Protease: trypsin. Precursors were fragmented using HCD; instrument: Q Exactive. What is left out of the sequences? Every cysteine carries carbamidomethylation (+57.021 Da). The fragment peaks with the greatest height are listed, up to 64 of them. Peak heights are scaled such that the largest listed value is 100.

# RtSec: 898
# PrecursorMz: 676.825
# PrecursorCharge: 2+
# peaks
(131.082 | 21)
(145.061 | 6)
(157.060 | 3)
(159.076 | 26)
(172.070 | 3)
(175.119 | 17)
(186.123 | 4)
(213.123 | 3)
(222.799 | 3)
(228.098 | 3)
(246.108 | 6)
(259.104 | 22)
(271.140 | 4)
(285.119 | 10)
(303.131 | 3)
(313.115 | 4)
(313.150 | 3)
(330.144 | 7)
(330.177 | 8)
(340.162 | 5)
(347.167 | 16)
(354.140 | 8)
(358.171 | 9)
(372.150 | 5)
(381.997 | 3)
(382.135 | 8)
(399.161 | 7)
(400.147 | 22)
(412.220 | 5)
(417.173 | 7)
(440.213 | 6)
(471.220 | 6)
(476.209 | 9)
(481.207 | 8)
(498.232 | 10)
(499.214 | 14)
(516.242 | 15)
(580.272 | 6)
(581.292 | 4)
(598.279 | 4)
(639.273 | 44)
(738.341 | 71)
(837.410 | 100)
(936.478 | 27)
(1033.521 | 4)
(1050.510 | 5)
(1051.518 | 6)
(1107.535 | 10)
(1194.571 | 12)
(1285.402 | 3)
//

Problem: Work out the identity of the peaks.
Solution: y1 175.119, y3 347.167, y4 476.209, y5 639.273, y6 738.341, y7 837.410, y8 936.478, y10 1107.535, y11 1194.571, b2 159.076, b3 246.108, b4 303.131, b5 417.173, b6 516.242, y3-NH3 330.144, b3-H2O 228.098, b4-H2O 285.119, b5-H2O 399.161, b5-NH3 400.147, b6-H2O 498.232, b6-NH3 499.214, b7-NH3 598.279, a2 131.082, SG internal 145.061, GN internal 172.070, SGN internal 259.104, GNV internal 271.140, SGNV internal 358.171

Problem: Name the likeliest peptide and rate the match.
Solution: SASGNVVVYEGDR, firm, 99%

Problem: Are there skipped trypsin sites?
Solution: No missed sites.